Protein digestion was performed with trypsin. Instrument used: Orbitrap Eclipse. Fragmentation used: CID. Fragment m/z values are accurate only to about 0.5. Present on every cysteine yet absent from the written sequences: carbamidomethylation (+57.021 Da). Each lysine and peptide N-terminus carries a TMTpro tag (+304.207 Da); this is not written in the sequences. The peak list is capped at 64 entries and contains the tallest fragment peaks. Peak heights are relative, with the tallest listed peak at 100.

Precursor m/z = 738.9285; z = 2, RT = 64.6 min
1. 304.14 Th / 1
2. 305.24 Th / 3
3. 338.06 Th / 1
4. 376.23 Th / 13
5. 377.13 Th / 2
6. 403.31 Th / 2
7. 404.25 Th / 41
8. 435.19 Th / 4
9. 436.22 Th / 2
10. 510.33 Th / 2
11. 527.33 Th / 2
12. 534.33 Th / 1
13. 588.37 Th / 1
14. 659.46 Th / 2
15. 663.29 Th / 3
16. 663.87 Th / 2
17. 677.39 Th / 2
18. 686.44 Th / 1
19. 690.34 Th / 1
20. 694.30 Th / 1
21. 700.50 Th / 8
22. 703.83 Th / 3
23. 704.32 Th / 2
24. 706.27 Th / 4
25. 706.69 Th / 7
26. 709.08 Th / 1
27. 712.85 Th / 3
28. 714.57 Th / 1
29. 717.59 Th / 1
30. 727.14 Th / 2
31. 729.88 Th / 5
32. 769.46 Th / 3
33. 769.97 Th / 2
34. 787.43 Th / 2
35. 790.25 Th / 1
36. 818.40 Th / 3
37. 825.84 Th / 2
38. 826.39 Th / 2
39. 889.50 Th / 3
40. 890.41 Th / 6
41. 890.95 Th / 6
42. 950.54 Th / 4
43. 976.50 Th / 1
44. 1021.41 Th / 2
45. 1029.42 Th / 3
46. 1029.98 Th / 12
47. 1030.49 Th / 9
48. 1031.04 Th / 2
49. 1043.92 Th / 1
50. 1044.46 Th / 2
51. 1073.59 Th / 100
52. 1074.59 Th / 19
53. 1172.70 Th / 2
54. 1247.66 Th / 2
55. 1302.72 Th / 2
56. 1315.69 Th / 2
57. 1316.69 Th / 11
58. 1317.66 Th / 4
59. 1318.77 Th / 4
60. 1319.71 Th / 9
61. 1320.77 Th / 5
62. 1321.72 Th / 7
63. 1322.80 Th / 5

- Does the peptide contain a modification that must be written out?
  Negative.

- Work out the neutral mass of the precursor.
  1475.842 Da, calculated as (m/z − 1.00728) × 2.

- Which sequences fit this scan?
    VPSAGAYPAALR [99%]

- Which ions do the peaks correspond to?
  1073.59 y(11), 404.25 b(1), 1074.59 y(11)+i, 376.23 a(1), 1030.49 b(8)-17, 729.88 precursor-18(2+), 950.54 b(7), 818.40 y(8), 769.46 b(6)-18, 1029.42 b(8)-18, 889.50 y(9), 1302.72 b(11), 527.33 y(5)

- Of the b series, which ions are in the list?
  b1, b7 and b11.